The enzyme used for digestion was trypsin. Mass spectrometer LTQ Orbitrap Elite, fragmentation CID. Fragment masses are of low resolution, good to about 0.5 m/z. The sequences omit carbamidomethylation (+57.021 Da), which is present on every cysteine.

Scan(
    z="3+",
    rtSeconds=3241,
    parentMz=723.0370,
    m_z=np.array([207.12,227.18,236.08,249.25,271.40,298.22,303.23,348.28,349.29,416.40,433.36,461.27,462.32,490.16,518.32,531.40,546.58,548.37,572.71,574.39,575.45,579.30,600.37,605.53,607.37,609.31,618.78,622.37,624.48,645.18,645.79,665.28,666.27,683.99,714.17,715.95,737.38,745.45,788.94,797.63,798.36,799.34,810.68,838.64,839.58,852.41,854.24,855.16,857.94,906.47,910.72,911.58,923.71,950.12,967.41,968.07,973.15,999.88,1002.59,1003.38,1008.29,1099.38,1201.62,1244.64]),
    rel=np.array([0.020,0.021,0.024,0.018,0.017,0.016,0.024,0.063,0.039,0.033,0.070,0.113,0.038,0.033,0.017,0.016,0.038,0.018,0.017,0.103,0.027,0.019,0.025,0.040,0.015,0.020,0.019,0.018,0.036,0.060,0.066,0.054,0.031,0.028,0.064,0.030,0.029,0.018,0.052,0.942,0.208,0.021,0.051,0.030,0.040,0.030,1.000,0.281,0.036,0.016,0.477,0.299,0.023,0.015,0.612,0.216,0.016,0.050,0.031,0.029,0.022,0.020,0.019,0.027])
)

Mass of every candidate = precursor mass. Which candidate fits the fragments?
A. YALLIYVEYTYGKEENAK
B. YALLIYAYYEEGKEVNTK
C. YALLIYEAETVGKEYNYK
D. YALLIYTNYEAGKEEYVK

Choice D (YALLIYTNYEAGKEEYVK).

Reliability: firm
Marked peaks: 207.12: a2; 348.28: b3; 461.27: b4; 574.39: b5; 575.45: b5 iso1; 665.28: y11++; 715.95: y12++; 737.38: b6; 797.63: y13++; 838.64: b7; 852.41: y7; 854.24: y14++; 910.72: y15++; 967.41: y16++; 1244.64: b10